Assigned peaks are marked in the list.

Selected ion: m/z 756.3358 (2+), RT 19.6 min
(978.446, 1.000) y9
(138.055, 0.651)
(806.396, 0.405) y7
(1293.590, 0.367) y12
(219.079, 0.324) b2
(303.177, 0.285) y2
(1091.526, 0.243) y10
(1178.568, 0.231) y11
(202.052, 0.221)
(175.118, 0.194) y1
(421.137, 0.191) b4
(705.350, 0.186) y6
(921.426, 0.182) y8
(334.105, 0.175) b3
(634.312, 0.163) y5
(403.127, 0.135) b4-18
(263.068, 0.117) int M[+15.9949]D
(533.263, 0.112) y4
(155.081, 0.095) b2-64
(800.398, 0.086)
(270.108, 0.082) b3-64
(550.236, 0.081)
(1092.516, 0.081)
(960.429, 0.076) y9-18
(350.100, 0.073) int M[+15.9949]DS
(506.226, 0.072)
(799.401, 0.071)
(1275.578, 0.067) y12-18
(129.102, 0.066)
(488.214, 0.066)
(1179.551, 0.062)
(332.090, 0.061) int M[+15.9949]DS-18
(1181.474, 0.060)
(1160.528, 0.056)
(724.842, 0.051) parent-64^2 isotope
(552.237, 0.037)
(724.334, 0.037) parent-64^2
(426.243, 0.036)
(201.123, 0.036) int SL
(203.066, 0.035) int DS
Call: AM[+15.9949]DSLGDTATTEQR - confident
Mods: oxidation on M2
Calculated monoisotopic mass: 1510.6570 Da
Mass error: +0.1 ppm
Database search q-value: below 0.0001
Protein: Tryptophan synthase (PHATRDRAFT_41702, B7FQI2)
Location: 245-258

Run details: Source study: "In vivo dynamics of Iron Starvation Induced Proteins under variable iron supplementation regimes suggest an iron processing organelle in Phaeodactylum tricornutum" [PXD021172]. The sample comes from Phaeodactylum tricornutum. Recorded for this sample: material: cells. The peptides come from proteins digested with trypsin. Run on Q Exactive Plus.